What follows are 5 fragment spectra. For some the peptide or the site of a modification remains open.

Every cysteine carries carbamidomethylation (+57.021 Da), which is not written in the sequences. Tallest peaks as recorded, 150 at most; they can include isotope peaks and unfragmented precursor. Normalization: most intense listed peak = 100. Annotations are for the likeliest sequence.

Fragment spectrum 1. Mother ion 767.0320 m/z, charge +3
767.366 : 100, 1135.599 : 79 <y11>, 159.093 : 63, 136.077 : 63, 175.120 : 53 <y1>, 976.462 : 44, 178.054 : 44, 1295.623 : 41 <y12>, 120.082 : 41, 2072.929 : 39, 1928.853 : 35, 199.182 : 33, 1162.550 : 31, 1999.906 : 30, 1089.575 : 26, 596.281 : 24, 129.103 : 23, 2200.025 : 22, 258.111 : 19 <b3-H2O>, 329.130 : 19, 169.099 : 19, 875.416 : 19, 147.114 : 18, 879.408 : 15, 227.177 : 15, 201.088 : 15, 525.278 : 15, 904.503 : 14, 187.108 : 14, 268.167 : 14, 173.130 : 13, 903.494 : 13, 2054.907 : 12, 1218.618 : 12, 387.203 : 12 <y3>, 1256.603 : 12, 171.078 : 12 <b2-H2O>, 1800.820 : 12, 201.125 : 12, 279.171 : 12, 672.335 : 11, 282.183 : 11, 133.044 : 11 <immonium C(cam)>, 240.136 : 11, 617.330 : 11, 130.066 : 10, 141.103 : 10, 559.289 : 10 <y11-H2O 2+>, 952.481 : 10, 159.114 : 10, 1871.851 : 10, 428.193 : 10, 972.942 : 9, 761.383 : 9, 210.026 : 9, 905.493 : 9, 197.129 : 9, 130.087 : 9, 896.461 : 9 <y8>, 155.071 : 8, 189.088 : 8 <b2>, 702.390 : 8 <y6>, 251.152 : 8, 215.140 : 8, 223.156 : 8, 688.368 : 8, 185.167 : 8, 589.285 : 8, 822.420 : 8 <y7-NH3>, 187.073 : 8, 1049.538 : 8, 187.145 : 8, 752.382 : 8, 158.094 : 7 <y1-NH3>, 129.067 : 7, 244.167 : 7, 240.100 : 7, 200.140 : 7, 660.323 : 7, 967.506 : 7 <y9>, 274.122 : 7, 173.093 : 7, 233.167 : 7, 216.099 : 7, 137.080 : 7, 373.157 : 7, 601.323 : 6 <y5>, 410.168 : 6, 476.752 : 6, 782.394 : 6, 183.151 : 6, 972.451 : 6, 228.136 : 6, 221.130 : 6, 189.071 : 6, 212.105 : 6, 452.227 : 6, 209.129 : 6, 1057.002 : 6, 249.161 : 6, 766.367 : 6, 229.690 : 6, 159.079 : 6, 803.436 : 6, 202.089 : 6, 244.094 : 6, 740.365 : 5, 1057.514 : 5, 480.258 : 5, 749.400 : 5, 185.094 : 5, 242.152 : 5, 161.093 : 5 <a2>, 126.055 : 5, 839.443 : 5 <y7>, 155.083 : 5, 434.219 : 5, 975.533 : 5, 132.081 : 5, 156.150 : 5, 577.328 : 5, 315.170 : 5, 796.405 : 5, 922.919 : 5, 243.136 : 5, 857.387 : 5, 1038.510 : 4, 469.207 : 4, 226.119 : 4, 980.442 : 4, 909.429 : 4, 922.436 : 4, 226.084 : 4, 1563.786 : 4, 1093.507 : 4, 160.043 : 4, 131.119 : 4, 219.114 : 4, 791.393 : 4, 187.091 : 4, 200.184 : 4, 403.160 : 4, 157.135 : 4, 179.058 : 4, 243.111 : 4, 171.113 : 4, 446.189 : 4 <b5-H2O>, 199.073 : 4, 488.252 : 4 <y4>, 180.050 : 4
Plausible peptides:
* STSSTLCPAVCPAAGHTLTPDR (90%)
Theoretical neutral mass: 2298.0733 Da | Species: Homo sapiens

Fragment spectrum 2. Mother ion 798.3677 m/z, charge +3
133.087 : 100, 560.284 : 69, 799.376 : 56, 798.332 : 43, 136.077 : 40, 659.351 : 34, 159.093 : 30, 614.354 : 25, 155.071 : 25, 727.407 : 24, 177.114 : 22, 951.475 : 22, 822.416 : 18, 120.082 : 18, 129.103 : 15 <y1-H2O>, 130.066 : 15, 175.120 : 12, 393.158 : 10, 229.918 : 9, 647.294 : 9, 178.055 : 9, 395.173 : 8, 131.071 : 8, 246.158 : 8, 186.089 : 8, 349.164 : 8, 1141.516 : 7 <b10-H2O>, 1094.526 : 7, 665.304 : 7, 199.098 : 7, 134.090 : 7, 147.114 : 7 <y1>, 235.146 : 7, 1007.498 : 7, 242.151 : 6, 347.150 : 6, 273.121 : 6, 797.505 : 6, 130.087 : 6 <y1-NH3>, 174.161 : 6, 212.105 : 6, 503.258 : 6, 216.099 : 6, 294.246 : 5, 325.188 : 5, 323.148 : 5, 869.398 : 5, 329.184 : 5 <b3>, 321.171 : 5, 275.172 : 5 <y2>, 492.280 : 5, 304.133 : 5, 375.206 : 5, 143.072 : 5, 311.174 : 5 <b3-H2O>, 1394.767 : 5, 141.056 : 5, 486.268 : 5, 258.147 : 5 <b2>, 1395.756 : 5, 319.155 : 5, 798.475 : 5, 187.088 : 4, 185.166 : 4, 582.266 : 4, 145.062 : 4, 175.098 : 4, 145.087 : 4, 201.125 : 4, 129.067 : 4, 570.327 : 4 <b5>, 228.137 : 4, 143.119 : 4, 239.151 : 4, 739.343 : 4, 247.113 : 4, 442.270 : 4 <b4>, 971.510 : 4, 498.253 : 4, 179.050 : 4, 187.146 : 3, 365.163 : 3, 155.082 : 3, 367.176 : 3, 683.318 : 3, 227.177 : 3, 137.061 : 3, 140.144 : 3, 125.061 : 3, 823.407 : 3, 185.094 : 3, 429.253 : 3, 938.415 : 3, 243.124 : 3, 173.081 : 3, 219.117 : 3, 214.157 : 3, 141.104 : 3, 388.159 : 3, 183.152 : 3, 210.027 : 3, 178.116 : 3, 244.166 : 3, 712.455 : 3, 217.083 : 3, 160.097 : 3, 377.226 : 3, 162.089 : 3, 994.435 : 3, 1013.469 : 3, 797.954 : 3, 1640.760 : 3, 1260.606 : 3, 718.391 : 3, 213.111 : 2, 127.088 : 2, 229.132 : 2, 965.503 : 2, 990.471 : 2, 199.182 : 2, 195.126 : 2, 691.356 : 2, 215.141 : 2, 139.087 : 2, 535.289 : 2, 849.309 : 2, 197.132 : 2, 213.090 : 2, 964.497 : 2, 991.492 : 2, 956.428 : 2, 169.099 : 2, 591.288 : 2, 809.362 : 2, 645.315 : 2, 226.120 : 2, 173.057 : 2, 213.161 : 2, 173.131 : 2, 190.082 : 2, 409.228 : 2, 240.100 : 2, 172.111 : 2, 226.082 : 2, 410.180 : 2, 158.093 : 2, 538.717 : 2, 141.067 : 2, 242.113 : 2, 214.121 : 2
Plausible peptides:
* KEALQSEEDEEVKEEDTEQK (90%)
Theoretical neutral mass: 2392.0765 Da | Species: Homo sapiens

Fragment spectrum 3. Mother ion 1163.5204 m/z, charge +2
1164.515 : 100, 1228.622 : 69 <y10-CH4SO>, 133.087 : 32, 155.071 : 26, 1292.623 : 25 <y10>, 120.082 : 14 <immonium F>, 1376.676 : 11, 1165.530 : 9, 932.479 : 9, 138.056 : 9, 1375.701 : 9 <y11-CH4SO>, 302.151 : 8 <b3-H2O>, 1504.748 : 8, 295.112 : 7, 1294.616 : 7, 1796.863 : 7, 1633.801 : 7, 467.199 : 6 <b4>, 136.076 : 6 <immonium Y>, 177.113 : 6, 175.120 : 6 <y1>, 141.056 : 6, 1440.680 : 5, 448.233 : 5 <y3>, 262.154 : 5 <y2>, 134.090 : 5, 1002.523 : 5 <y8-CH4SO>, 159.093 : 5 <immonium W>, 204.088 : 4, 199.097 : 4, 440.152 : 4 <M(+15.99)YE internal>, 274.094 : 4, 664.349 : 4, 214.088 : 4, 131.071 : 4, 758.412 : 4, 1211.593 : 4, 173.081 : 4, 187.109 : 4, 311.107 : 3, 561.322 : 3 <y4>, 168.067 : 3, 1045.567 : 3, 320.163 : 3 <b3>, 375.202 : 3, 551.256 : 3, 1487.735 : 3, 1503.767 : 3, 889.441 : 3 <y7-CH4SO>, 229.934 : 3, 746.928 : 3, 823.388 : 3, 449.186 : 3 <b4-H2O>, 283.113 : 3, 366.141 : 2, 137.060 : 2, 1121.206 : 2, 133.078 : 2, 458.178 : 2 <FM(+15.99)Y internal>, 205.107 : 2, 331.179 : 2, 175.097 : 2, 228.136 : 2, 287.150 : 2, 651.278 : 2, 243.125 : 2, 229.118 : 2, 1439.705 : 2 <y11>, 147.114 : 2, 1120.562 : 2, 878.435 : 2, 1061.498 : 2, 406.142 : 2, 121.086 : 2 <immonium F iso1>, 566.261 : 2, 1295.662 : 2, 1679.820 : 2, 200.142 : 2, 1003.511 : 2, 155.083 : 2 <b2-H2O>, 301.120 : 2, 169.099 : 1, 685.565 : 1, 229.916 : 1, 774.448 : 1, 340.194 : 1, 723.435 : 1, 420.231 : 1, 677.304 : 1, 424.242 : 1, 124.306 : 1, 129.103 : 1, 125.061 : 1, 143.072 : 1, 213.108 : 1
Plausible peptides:
* ATFM(+15.99)YEQFPELM(+15.99)NMLWSR (60%)
* ATFM(+15.99)YEQFPELMNM(+15.99)LWSR (30%)
Same sequence; the site is what is uncertain.
Species: Homo sapiens

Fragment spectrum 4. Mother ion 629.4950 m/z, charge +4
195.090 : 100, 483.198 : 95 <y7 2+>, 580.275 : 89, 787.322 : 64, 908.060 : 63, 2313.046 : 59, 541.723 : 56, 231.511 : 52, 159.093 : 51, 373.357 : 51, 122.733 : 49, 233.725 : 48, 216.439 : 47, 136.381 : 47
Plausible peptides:
* QEEQM(+15.99)GEQEEQMGEQEEQM(+15.99)R (25%)
* QEEQMGEQEEQM(+15.99)GEQEEQM(+15.99)R (25%)
* QEEQM(+15.99)GEQEEQM(+15.99)GEQEEQMR (10%)
Same sequence; the site is what is uncertain.

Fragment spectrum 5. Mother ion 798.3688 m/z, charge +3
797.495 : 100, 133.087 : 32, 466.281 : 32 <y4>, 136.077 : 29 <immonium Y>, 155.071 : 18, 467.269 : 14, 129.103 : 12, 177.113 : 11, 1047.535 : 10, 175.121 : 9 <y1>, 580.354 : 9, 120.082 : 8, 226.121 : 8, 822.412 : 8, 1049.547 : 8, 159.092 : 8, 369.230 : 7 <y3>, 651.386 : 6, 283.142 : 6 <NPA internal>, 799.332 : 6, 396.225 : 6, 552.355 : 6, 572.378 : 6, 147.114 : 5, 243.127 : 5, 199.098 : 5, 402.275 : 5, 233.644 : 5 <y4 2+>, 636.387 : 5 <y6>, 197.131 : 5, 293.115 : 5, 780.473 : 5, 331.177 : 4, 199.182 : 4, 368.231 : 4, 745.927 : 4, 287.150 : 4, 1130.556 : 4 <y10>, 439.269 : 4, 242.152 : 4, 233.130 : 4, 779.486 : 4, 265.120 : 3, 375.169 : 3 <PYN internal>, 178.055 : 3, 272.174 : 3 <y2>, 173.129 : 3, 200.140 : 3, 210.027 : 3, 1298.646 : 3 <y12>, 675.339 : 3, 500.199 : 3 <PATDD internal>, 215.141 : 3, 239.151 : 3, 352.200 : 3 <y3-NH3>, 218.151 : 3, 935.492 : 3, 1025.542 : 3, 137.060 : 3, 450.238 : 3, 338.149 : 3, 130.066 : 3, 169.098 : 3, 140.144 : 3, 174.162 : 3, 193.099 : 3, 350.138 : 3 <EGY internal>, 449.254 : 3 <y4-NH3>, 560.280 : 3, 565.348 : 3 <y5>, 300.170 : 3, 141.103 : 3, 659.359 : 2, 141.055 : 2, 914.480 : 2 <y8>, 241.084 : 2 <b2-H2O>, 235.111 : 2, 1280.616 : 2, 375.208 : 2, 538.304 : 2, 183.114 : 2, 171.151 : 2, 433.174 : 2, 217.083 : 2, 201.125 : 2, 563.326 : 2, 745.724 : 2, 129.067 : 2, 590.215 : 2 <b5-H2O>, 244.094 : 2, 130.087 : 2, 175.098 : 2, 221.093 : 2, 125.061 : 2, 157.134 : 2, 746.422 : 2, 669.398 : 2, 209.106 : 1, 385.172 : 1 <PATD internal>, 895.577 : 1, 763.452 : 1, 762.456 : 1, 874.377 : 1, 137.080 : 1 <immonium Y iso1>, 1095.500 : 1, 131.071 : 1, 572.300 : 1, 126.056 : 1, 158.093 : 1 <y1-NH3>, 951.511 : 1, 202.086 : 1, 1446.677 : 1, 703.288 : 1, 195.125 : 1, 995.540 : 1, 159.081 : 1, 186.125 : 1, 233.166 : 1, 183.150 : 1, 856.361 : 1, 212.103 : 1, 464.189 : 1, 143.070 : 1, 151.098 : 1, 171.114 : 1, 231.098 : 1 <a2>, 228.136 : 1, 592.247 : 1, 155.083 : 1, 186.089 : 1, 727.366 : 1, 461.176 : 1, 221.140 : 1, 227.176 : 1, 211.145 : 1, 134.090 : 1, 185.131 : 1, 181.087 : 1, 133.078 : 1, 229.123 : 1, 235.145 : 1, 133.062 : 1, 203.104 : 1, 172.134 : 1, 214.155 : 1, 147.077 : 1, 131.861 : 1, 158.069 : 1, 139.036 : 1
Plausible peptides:
* EEGYELPYNPATDDYAVPPPR (90%)
Theoretical neutral mass: 2392.0859 Da | Species: Homo sapiens

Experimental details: organism=Homo sapiens. Digestion enzyme: trypsin. These spectra were measured on Q Exactive. Multiply charged fragments may be listed at their singly charged m/z, since the data were charge-deconvoluted.